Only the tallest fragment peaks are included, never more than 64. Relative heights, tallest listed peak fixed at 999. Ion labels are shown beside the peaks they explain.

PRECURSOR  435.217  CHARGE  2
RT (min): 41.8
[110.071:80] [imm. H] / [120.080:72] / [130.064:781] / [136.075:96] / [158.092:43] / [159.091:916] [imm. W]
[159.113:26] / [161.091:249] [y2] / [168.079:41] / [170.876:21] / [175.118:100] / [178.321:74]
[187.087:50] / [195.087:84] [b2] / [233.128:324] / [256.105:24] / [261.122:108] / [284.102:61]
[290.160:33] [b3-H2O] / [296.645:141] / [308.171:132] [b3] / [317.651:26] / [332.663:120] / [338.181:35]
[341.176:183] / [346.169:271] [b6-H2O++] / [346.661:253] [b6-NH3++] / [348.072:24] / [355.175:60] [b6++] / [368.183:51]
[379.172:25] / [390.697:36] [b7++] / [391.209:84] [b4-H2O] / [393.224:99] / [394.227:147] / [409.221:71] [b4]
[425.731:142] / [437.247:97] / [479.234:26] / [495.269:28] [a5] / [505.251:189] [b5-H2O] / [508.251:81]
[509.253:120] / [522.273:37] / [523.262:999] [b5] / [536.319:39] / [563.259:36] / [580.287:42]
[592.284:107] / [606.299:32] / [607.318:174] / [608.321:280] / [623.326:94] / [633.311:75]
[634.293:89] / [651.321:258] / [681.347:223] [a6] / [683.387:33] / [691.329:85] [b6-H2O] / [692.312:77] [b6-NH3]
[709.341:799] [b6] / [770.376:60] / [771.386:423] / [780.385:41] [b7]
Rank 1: HGLTNWAA (0.98)
Intensity explained: 49%
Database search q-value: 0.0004
Specificity: one end was not made by the enzyme
Order not shown by the fragments: H1-G2

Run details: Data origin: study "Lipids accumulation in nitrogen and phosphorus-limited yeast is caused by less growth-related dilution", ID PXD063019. Species in the dataset: Yarrowia lipolytica and Rhodotorula toruloides. The enzyme used for digestion was trypsin. Precursors were fragmented using HCD.